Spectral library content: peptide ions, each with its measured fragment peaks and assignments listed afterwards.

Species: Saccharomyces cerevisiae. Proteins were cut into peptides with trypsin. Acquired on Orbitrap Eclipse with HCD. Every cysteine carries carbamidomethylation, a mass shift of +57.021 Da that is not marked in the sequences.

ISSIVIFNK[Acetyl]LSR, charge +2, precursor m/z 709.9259
> 1305.755: 124 "y11+"
> 1218.724: 182 "y10+"
> 1174.716: 114
> 1131.689: 99 "y9+"
> 1066.533: 119
> 1061.631: 236
> 1060.627: 178
> 1059.625: 98
> 1018.607: 864 "y8+"
> 959.580: 107
> 958.578: 62
> 919.538: 1000 "y7+"
> 895.505: 65
> 846.449: 105
> 806.454: 770 "y6+"
> 659.386: 225 "y5+"
> 573.337: 59
> 500.310: 91 "b5+"
> 482.299: 67 "b5-H2O+"
> 401.241: 59 "b4+"
> 387.225: 171 "internal SSIV"
> 383.230: 152 "b4-H2O+"
> 375.236: 60 "y3+"
> 373.246: 99 "a4+"
> 369.214: 69
> 355.235: 67
> 345.226: 100
> 300.193: 71 "internal SIV"
> 288.157: 164 "b3+"
> 270.146: 442 "b3-H2O+"
> 262.152: 88 "y2+"
> 252.135: 128
> 244.094: 216
> 221.129: 171
> 201.124: 157 "b2+"
> 181.568: 73
> 175.120: 106 "y1+"
> 173.129: 170 "a2+"
> 136.076: 91
> 126.092: 87 "immonium K(ac)-NH3"
Conf.: confident

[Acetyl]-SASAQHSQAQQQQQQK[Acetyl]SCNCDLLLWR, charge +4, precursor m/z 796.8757
> 1678.760: 142 "b15+"
> 1506.726: 223 "y11+"
> 1336.619: 696 "y10+"
> 1319.598: 158 "y10-NH3+"
> 1294.584: 234 "b12+"
> 1249.585: 382 "y9+"
> 1166.521: 366 "b11+"
> 1089.552: 494 "y8+"
> 1038.463: 756 "b10+"
> 975.510: 511 "y7+"
> 937.447: 145 "y14-NH3++"
> 910.404: 803 "b9+"
> 872.918: 151 "y13-H2O++"
> 839.367: 628 "b8+"
> 821.355: 198 "b8-H2O+"
> 815.479: 644 "y6+"
> 712.324: 136
> 711.310: 180 "b7+"
> 710.323: 151
> 700.452: 575 "y5+"
> 662.804: 148
> 639.285: 134 "b12-NH3++"
> 624.276: 220 "b6+"
> 587.368: 875 "y4+"
> 583.766: 133 "b11++"
> 496.217: 132
> 474.283: 1000 "y3+"
> 455.707: 157 "b9++"
> 385.184: 202 "internal QQQ"
> 368.157: 224
> 367.173: 135
> 361.199: 872 "y2+"
> 341.146: 160 "b4-H2O+"
> 270.109: 208 "b3-H2O+"
> 257.125: 339 "internal QQ"
> 240.098: 293
> 239.114: 161
> 183.077: 252 "b2-H2O+"
> 181.564: 313
> 175.119: 453 "y1+"
Conf.: confident

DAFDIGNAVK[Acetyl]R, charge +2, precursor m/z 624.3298
> 1061.576: 74 "y9+"
> 1002.501: 18
> 914.507: 390 "y8+"
> 897.482: 21 "y8-NH3+"
> 799.480: 319 "y7+"
> 782.455: 17 "y7-NH3+"
> 729.365: 27
> 686.396: 1000 "y6+"
> 669.370: 44 "y6-NH3+"
> 655.390: 33
> 642.335: 15
> 629.375: 137 "y5+"
> 534.256: 19
> 515.331: 89 "y4+"
> 449.168: 252 "b4+"
> 444.294: 82 "y3+"
> 431.158: 19 "b4-H2O+"
> 402.204: 14
> 400.243: 23 "y7++"
> 369.225: 15
> 345.226: 73 "y2+"
> 334.141: 104 "b3+"
> 328.199: 40 "y2-NH3+"
> 316.130: 20 "b3-H2O+"
> 289.120: 36
> 263.104: 132 "internal FD"
> 235.109: 25 "internal FD-CO"
> 229.119: 17 "internal DI"
> 201.124: 54 "internal DI-CO"
> 200.140: 15
> 191.118: 17
> 187.072: 179 "b2+"
> 181.563: 63
> 175.120: 97 "y1+"
> 173.129: 23
> 169.134: 13
> 159.077: 162 "a2+"
> 136.076: 16
> 126.092: 51 "immonium K(ac)-NH3"
> 120.081: 334 "immonium F"
Conf.: fairly confident